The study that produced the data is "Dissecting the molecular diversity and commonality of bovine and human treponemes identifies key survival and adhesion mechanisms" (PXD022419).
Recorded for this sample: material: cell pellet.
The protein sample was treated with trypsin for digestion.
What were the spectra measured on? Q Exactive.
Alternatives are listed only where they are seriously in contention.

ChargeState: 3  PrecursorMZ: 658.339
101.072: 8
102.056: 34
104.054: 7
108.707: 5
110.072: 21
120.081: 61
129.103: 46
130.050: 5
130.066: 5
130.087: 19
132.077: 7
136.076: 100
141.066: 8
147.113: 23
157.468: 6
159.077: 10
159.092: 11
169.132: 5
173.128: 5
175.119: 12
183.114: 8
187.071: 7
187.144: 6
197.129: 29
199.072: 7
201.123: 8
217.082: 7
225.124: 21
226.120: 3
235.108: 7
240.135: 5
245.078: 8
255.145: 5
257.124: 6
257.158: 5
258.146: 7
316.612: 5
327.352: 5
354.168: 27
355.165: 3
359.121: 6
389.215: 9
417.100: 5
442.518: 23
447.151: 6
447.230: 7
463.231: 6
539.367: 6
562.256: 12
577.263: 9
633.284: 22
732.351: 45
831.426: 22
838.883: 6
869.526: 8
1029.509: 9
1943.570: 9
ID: (-17.03)-QLEVNKYGNIVVDENQK (99%)
Mods: cyclisation to pyroglutamate on the N-terminus | Molecular formula: C86H137N23O30 | Intensity explained: 57% | Backbone bonds with an ion: 8 of 16 | Protein: NADPH-dependent glutamate synthase (sudA, A0A0B7GTF1) | Position in protein: 444-460 | Neutral mass: 1971.995 Da | Stretches of unproven order: Q1-L2, V4-N9, D13-E14, N15-Q16
Explained peaks:
147.113: y1 +K
389.215: y3 +NQ
633.284: y5 +DE
732.351: y6 +V
831.426: y7 +V
225.124: b2 +(-17.03)-QL
354.168: b3 +E
1029.509: b9
129.103: y1-H2O
130.087: y1-NH3
258.146: y2-NH3
197.129: a2
217.082: internal DE-CO
245.078: internal DE
359.121: internal DEN
463.231: internal NKYG
101.072: Q immonium
102.056: E immonium
136.076: Y immonium